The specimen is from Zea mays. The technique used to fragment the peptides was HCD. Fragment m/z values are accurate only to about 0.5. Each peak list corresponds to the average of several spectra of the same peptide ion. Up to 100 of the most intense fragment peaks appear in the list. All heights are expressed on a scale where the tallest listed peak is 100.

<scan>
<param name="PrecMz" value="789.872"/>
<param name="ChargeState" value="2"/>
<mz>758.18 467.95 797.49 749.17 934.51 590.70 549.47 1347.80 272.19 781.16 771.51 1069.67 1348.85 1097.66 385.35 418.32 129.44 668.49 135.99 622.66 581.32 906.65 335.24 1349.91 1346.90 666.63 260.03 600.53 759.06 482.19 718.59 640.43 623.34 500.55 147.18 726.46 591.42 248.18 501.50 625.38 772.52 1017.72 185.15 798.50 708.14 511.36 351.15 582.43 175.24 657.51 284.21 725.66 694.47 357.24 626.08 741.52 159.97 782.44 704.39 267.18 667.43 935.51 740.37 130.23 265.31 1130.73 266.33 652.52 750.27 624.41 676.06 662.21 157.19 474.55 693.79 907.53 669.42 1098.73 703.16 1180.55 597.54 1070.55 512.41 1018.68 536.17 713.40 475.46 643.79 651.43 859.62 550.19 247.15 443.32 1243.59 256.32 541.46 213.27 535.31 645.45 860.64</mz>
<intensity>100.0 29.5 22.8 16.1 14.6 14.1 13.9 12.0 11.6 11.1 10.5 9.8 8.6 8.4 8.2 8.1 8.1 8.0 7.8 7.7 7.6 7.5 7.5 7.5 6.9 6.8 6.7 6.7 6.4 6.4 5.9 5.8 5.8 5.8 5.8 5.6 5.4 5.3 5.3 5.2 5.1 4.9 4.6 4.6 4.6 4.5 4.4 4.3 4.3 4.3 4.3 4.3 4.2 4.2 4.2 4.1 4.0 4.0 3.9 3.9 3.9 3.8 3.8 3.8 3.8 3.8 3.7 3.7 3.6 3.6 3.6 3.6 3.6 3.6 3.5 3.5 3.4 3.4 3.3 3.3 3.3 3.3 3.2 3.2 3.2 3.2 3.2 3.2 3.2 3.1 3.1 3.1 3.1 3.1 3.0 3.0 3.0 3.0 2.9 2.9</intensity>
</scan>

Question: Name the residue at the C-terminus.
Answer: Lysine, written K.

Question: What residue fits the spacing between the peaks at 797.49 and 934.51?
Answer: The two peaks differ by 137.02; this matches histidine (H), residue mass 137.06.

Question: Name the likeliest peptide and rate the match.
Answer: RDIPWEHYM[+15.9949]STK [99%]

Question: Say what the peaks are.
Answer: y1 = 147.18 | y2 = 248.18 | b2 = 272.19 | y3 = 335.24 | a3 = 357.24 | b3 = 385.35 | b7++ = 467.95 | y8++ or b8++ = 549.47 | a5 = 640.43 | y5 = 645.45 | b5-NH3 = 651.43 | b5 = 668.49 | b5 13C = 669.42 | prec-H2O++ = 781.16 | y6 = 782.44 | b6 = 797.49 | b6 13C = 798.50 | b7 = 934.51 | b7 13C = 935.51 | a8 = 1069.67 | b8 or y8 = 1097.66

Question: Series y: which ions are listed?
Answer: y1, y2, y3, y5 and y6.